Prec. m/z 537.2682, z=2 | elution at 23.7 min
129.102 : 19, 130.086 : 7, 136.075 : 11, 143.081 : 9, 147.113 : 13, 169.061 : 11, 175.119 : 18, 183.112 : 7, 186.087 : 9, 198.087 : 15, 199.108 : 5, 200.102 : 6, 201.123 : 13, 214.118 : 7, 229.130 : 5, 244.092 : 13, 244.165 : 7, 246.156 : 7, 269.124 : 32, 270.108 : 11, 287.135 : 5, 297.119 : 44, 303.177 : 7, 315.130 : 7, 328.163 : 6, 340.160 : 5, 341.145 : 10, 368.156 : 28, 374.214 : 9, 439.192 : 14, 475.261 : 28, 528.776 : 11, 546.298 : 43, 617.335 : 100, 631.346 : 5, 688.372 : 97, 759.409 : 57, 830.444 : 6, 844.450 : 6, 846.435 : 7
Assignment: EGGAAAAATAGAR
Certainty: 0.99
PTMs: none | Chemical formula: C42H72N16O17 | Error: -4.0 ppm | Intensity explained: 74% | Bond coverage: 10 of 12
Peaks accounted for:
143.08: internal AA
169.06: b2-H2O+
175.12: y1+
186.09: internal GGA
200.10: internal GAA
214.12: internal AAA
229.13: y2-NH3+
244.09: b3+
246.16: y2+
287.14: a4+
297.12: b4-H2O+
303.18: y3+
315.13: b4+
368.16: b5-H2O+
374.21: y4+
439.19: b6-H2O+
475.26: y5+
546.30: y6+
617.34: y7+
688.37: y8+
759.41: y9+
830.44: y10+

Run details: Sample organism: Marchantia polymorpha. Peptides were produced with trypsin as the protease. Spectra were acquired by HCD fragmentation; the instrument was Orbitrap Exploris 480.